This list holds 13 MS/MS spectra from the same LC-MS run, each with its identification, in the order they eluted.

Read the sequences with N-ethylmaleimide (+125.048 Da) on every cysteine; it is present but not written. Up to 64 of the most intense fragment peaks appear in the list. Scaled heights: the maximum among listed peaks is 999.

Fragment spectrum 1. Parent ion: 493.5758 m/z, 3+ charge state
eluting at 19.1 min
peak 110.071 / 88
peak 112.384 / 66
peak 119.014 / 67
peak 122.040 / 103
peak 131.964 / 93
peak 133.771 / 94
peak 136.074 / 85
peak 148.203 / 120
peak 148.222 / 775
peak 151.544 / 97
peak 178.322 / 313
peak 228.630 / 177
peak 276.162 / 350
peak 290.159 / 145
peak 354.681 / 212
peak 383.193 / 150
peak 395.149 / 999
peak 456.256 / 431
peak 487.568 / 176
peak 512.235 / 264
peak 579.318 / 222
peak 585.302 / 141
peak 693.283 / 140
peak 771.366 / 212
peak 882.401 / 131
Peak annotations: 456.26 -> y4; 228.63 -> y4++; 585.30 -> y5; 771.37 -> y7; 579.32 -> b4; 290.16 -> b4++; 354.68 -> b5++; 383.19 -> b6++; 512.24 -> b8++; 882.40 -> y8-H2O; 487.57 -> p-H2O+++; 110.07 -> H immonium
Proposed peptide: RVWHEGEEPPSR
Match confidence: good
Molecular formula: C64H95N21O20

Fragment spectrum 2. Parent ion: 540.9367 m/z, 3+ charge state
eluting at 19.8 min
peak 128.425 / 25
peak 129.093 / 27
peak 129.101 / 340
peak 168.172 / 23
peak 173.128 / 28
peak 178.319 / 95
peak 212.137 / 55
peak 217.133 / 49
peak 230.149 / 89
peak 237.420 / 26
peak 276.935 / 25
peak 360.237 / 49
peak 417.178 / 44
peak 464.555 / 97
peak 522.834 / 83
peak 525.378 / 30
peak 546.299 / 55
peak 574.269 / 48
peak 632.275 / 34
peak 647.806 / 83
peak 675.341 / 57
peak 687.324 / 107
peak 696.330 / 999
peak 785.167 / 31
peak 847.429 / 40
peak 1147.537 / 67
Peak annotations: 360.24 -> y3; 546.30 -> y5; 675.34 -> y6; 847.43 -> y8; 1147.54 -> y12; 574.27 -> y12++; 647.81 -> y13++; 696.33 -> y14++; 464.56 -> y14+++; 230.15 -> b2; 129.10 -> y1-H2O; 687.32 -> y14-H2O++; 212.14 -> b2-H2O; 417.18 -> internal PFGD
Proposed peptide: TKPFGDGATAEADGRK
Match confidence: good
Molecular formula: C68H109N21O25

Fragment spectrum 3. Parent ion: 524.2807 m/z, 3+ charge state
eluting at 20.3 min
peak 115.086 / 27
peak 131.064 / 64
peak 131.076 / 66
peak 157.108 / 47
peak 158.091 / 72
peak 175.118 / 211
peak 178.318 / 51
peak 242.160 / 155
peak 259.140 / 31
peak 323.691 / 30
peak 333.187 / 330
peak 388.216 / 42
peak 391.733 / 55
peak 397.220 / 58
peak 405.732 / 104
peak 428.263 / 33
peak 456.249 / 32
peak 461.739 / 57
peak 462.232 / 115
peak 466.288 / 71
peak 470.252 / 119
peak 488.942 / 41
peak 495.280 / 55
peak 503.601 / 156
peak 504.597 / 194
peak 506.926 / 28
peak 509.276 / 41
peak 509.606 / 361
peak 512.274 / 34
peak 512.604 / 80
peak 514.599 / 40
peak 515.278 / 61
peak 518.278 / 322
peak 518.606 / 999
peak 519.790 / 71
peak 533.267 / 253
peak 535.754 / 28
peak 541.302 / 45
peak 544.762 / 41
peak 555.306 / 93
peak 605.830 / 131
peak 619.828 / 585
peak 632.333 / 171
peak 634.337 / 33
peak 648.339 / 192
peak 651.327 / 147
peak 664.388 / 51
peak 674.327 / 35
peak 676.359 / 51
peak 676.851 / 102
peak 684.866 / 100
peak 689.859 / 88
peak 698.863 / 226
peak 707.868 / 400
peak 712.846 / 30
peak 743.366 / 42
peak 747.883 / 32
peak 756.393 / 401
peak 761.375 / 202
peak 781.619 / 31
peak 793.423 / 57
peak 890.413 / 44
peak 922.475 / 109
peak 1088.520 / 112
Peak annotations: 175.12 -> y1; 333.19 -> y3; 462.23 -> y4; 533.27 -> y5; 632.33 -> y6; 761.38 -> y7; 890.41 -> y8; 1088.52 -> y10; 544.76 -> y10++; 651.33 -> y12++; 707.87 -> y13++; 242.16 -> b4++; 405.73 -> b7++; 470.25 -> b8++; 519.79 -> b9++; 555.31 -> b10++; 619.83 -> b11++; 648.34 -> b12++; 698.86 -> b13++; 157.11 -> y1-H2O; 158.09 -> y1-NH3; 259.14 -> y2-NH3; 743.37 -> y7-H2O; 535.75 -> y10-H2O++; 466.29 -> b4-NH3; 664.39 -> b6-NH3; 793.42 -> b7-NH3; 397.22 -> b7-NH3++; 922.48 -> b8-NH3; 461.74 -> b8-NH3++; 689.86 -> b13-H2O++; 518.28 -> p-H2O+++; 518.61 -> p-NH3+++
Proposed peptide: RIGRPTEEVAEGTR
Match confidence: firm
Molecular formula: C64H111N23O23

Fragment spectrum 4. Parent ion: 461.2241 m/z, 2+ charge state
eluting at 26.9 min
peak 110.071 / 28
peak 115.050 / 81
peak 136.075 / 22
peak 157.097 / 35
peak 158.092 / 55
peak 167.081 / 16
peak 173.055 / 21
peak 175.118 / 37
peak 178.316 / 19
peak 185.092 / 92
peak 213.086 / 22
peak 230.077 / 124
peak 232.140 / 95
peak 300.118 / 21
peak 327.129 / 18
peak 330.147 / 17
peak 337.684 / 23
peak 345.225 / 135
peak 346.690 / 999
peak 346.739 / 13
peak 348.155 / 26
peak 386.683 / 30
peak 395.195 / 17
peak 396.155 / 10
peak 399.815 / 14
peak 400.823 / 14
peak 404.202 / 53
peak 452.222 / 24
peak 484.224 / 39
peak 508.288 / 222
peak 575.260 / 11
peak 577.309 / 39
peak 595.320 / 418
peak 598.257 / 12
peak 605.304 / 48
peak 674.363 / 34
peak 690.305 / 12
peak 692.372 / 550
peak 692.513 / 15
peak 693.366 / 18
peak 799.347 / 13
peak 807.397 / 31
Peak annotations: 175.12 -> y1; 232.14 -> y2; 345.23 -> y3; 508.29 -> y4; 595.32 -> y5; 692.37 -> y6; 346.69 -> y6++; 807.40 -> y7; 404.20 -> y7++; 115.05 -> b2; 230.08 -> b3; 327.13 -> b4; 690.31 -> b7; 158.09 -> y1-NH3; 577.31 -> y5-H2O; 674.36 -> y6-H2O; 337.68 -> y6-H2O++; 395.20 -> y7-H2O++; 396.16 -> b5-H2O; 452.22 -> p-H2O++; 157.10 -> internal PS-CO; 167.08 -> internal PS-H2O; 173.06 -> internal GD; 185.09 -> internal PS; 213.09 -> internal DP; 300.12 -> internal DPS; 330.15 -> internal PSY-H2O; 348.16 -> internal PSY; 136.08 -> Y immonium
Proposed peptide: GGDPSYLGR
Match confidence: firm
Molecular formula: C39H60N12O14

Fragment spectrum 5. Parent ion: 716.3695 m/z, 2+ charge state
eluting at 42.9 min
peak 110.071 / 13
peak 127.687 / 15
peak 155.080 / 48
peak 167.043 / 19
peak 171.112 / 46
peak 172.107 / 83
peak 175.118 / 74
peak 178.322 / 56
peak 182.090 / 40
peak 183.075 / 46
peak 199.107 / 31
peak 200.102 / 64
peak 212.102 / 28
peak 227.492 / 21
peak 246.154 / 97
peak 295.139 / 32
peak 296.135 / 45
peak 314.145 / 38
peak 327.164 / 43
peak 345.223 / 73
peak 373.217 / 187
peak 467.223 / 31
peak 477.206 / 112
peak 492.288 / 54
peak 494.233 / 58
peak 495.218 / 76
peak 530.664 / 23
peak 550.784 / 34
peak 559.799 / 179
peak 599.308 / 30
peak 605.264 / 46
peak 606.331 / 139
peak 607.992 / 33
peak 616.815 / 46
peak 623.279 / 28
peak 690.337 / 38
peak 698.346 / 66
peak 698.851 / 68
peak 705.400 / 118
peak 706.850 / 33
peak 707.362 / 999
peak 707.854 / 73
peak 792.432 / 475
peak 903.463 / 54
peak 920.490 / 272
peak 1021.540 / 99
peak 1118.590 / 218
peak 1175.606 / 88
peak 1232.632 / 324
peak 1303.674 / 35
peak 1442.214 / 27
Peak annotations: 175.12 -> y1; 246.15 -> y2; 345.22 -> y3; 492.29 -> y4; 606.33 -> y5; 705.40 -> y6; 792.43 -> y7; 920.49 -> y8; 1021.54 -> y9; 1118.59 -> y10; 559.80 -> y10++; 1175.61 -> y11; 1232.63 -> y12; 616.82 -> y12++; 1303.67 -> y13; 200.10 -> b2; 314.15 -> b4; 903.46 -> y8-NH3; 182.09 -> b2-H2O; 183.08 -> b2-NH3; 296.14 -> b4-H2O; 494.23 -> b6-H2O; 495.22 -> b6-NH3; 623.28 -> b7-NH3; 172.11 -> a2; 707.36 -> p-H2O++; 707.85 -> p-NH3++; 155.08 -> internal GP; 171.11 -> internal VA; 199.11 -> internal PT; 212.10 -> internal GGP; 327.16 -> internal PTQ
Proposed peptide: QAGGPTQSVNFVAR
Match confidence: firm
Molecular formula: C61H98N20O20

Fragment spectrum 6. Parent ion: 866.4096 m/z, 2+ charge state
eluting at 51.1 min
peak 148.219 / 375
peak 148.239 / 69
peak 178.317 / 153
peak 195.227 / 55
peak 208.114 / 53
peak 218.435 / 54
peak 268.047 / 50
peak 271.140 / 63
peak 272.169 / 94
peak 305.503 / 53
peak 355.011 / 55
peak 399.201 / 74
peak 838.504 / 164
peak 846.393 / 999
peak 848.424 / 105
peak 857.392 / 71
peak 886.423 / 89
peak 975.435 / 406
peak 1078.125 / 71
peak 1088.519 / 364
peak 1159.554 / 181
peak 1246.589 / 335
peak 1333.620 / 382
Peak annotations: 272.17 -> y2; 846.39 -> y7; 975.44 -> y8; 1088.52 -> y9; 1159.55 -> y10; 1246.59 -> y11; 1333.62 -> y12; 271.14 -> b3; 399.20 -> b4; 886.42 -> b9
Proposed peptide: VGNQSSALEPNMTMPR
Match confidence: firm
Molecular formula: C70H118N22O25S2

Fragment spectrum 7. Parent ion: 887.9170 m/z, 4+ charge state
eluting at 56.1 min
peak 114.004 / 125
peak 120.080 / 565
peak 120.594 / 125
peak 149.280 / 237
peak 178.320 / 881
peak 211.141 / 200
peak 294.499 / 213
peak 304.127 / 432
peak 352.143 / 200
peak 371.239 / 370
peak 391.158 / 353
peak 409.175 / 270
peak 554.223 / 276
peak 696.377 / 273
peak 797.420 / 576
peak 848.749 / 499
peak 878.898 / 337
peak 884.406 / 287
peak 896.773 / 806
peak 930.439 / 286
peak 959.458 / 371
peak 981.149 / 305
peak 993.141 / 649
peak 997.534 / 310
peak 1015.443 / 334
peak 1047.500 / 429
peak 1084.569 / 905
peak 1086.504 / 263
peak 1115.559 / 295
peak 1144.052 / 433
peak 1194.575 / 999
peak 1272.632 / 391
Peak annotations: 371.24 -> y3; 696.38 -> y6; 797.42 -> y7; 997.53 -> y9; 1084.57 -> y10; 1115.56 -> y21++; 1144.05 -> y22++; 1194.58 -> y23++; 1272.63 -> y25++; 848.75 -> y25+++; 896.77 -> y27+++; 930.44 -> y28+++; 959.46 -> y29+++; 993.14 -> y30+++; 1047.50 -> y31+++; 409.18 -> b4; 304.13 -> b3-H2O; 391.16 -> b4-H2O; 554.22 -> b5-H2O; 120.08 -> F immonium
Proposed peptide: SSFSYTSTGSGVTGGFTSHSNTNSISSITSTHPVR
Match confidence: good
Molecular formula: C149H230N44O57

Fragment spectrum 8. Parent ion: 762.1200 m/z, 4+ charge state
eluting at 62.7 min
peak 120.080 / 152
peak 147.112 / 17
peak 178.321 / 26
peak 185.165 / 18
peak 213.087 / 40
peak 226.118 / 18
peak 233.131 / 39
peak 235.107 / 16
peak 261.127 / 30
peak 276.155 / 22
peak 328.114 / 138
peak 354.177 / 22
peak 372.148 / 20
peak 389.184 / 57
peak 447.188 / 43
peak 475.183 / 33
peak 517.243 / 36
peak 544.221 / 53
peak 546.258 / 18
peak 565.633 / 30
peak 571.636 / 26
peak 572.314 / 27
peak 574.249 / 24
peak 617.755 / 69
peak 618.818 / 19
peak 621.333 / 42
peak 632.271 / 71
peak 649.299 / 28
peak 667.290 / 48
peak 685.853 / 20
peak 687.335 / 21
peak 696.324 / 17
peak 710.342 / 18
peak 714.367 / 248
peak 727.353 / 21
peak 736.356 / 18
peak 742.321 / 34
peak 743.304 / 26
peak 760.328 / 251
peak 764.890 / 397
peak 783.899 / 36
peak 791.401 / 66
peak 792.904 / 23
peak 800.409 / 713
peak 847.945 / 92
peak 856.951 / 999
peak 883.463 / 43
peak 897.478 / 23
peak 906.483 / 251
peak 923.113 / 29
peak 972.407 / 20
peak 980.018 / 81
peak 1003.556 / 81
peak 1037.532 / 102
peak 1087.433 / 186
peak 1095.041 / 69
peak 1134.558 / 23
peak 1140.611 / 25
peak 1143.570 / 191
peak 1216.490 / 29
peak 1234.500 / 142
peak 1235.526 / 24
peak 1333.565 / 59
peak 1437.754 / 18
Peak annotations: 147.11 -> y1; 276.16 -> y2; 1003.56 -> y8; 1140.61 -> y9; 621.33 -> y10++; 685.85 -> y11++; 714.37 -> y12++; 764.89 -> y13++; 800.41 -> y14++; 856.95 -> y15++; 571.64 -> y15+++; 906.48 -> y16++; 980.02 -> y17++; 1037.53 -> y18++; 1095.04 -> y19++; 1143.57 -> y20++; 261.13 -> b2; 389.18 -> b3; 517.24 -> b4; 632.27 -> b5; 760.33 -> b6; 972.41 -> b8; 1087.43 -> b9; 1234.50 -> b10; 1333.57 -> b11; 791.40 -> y14-H2O++; 847.95 -> y15-H2O++; 897.48 -> y16-H2O++; 1134.56 -> y20-H2O++; 742.32 -> b6-H2O; 743.30 -> b6-NH3; 1216.49 -> b10-H2O; 233.13 -> a2; 213.09 -> internal PD; 226.12 -> internal QP; 328.11 -> internal PDD; 372.15 -> internal QQD; 475.18 -> internal PDDF; 574.25 -> internal PDDFV; 687.34 -> internal PDDFVL; 120.08 -> F immonium
Proposed peptide: M[+15.9949]LQQDQPDDFVLATGETHPVREFVEK
Match confidence: firm
Molecular formula: C133H205N35O45S

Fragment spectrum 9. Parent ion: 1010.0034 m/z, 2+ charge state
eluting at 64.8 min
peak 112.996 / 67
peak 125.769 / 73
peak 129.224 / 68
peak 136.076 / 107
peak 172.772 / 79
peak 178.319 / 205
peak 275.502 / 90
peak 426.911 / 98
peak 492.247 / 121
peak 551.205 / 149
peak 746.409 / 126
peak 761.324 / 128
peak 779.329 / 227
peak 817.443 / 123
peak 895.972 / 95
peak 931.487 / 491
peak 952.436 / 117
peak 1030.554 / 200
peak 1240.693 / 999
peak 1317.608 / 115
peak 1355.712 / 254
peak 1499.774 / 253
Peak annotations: 746.41 -> y8; 817.44 -> y9; 931.49 -> y10; 1030.55 -> y11; 1240.69 -> y13; 1355.71 -> y14; 1499.77 -> y16; 779.33 -> b8; 136.08 -> Y immonium
Proposed peptide: VEAGYGSDPLVNAGLSDAGVK
Match confidence: good
Molecular formula: C87H139N23O32

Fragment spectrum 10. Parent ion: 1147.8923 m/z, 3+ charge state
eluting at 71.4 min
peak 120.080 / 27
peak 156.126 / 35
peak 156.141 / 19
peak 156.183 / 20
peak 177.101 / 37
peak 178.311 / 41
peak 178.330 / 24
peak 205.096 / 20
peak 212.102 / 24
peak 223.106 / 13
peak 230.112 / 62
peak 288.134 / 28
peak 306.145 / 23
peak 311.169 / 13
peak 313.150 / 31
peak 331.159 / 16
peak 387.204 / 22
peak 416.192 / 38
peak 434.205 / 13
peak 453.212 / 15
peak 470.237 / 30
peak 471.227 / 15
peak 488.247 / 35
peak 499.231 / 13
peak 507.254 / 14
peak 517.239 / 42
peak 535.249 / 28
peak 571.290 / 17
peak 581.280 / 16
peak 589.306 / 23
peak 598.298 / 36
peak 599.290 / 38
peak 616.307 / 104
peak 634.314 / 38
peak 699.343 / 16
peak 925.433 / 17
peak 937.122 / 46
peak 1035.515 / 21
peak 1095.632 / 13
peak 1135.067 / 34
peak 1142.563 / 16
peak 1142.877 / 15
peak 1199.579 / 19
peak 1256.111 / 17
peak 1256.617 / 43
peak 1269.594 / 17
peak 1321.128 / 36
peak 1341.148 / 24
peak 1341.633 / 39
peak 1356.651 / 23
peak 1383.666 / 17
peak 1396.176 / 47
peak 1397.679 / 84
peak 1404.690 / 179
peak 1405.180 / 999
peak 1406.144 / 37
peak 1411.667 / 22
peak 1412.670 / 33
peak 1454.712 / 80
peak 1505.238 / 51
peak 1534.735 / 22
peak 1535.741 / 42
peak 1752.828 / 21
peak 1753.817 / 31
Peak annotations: 1199.58 -> y10; 1397.68 -> y12; 699.34 -> y12++; 1534.74 -> y13; 1752.83 -> y15; 1256.11 -> y22++; 1404.69 -> y25++; 205.10 -> b2; 306.15 -> b3; 434.21 -> b4; 535.25 -> b5; 634.31 -> b6; 470.24 -> y8-NH3++; 1396.18 -> y25-NH3++; 288.13 -> b3-H2O; 416.19 -> b4-H2O; 517.24 -> b5-H2O; 616.31 -> b6-H2O; 1356.65 -> b13-H2O; 177.10 -> a2; 507.25 -> a5; 212.10 -> internal ATG-H2O; 230.11 -> internal ATG; 313.15 -> internal TQT-H2O; 331.16 -> internal TQT; 120.08 -> F immonium; 1256.62 -> y22++ isotope; 1753.82 -> y15 isotope
Proposed peptide: GFTQTVPAENESLTTIAFHPTENYFATGNRK
Match confidence: good
Molecular formula: C153H229N41O50

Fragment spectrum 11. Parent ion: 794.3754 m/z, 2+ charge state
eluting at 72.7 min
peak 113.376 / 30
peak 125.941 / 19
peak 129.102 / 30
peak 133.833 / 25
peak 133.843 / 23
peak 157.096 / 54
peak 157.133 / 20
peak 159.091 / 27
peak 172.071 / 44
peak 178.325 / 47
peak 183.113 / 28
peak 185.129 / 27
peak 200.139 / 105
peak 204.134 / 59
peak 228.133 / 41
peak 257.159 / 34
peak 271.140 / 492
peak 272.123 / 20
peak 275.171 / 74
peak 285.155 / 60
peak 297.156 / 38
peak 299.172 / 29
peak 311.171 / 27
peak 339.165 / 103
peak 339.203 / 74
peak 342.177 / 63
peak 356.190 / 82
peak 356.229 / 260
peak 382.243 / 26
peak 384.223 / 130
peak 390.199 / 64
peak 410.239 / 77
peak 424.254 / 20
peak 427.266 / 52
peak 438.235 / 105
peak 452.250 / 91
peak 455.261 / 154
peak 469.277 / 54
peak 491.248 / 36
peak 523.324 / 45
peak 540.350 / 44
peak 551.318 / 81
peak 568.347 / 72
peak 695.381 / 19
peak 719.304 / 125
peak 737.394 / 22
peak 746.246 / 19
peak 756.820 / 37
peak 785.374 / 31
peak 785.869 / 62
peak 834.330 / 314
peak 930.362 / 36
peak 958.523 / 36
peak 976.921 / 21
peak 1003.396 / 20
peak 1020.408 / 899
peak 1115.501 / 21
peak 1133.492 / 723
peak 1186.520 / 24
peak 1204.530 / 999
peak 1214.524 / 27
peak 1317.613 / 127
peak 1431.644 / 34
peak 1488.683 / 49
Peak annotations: 204.13 -> y2; 275.17 -> y3; 390.20 -> y4; 491.25 -> y5; 719.30 -> y6; 834.33 -> y7; 1020.41 -> y8; 1133.49 -> y9; 1204.53 -> y10; 1317.61 -> y11; 1431.64 -> y12; 1488.68 -> y13; 157.10 -> b2; 271.14 -> b3; 384.22 -> b4; 455.26 -> b5; 568.35 -> b6; 257.16 -> y3-H2O; 1186.52 -> y10-H2O; 438.24 -> b5-NH3; 551.32 -> b6-NH3; 737.39 -> b7-NH3; 129.10 -> a2; 356.23 -> a4; 427.27 -> a5; 540.35 -> a6; 785.37 -> p-H2O++; 785.87 -> p-NH3++; 157.13 -> internal IA-CO; 172.07 -> internal GN; 185.13 -> internal IA; 200.14 -> internal NI-CO; 228.13 -> internal NI; 285.16 -> internal GNI; 299.17 -> internal NIA; 356.19 -> internal GNIA; 159.09 -> W immonium
Proposed peptide: VGNIALWDCTDAGK
Match confidence: firm
Molecular formula: C69H106N18O23S

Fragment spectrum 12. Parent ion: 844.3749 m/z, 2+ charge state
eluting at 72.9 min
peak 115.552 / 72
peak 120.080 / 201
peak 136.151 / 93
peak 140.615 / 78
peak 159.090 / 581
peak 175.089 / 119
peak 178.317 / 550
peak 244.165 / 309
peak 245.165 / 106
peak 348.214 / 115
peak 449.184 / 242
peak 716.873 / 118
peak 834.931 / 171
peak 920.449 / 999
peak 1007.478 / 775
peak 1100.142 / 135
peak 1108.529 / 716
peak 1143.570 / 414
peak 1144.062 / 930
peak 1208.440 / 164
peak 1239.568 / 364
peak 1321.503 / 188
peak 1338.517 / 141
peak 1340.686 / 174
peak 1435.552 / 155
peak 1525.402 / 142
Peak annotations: 920.45 -> y8; 1007.48 -> y9; 1108.53 -> y10; 1239.57 -> y11; 449.18 -> b3; 120.08 -> F immonium; 159.09 -> W immonium
Proposed peptide: FDWMTSPSSTMLER
Match confidence: good
Molecular formula: C73H110N18O24S2

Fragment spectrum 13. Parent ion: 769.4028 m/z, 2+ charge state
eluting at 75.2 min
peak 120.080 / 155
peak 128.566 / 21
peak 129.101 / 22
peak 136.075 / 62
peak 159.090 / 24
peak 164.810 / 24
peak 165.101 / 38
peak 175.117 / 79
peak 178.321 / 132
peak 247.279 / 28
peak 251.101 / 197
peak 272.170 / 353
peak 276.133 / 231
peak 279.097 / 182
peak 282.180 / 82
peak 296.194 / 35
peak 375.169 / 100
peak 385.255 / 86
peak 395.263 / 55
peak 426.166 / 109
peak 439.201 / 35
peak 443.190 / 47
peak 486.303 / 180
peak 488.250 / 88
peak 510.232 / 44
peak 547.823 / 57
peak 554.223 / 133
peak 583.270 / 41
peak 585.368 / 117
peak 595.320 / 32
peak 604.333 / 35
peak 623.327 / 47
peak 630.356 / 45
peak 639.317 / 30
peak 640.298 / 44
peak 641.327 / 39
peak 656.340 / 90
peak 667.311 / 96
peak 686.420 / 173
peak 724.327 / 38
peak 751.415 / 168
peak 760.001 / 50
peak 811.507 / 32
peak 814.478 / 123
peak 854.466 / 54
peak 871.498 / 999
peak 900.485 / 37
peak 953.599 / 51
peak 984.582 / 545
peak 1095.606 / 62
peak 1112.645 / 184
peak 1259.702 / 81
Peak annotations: 175.12 -> y1; 272.17 -> y2; 385.26 -> y3; 486.30 -> y4; 585.37 -> y5; 686.42 -> y6; 814.48 -> y7; 871.50 -> y8; 984.58 -> y9; 1112.65 -> y10; 1259.70 -> y11; 630.36 -> y11++; 279.10 -> b2; 426.17 -> b3; 554.22 -> b4; 667.31 -> b5; 724.33 -> b6; 854.47 -> y8-NH3; 1095.61 -> y10-NH3; 547.82 -> y10-H2O++; 251.10 -> a2; 639.32 -> a5; 276.13 -> internal FQ; 120.08 -> F immonium; 136.08 -> Y immonium
Proposed peptide: DYFQLGQTVTLPR
Match confidence: firm
Molecular formula: C70H108N18O21

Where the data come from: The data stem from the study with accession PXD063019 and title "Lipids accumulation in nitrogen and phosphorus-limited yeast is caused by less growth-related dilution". Organisms in this study: Yarrowia lipolytica and Rhodotorula toruloides. Conditions of this sample: strain: IFO0880; material: cells; method: label-free data-dependent acquisition, Orbitrap Fusion Lumos. Proteins were digested with trypsin. Ions fragmented via HCD.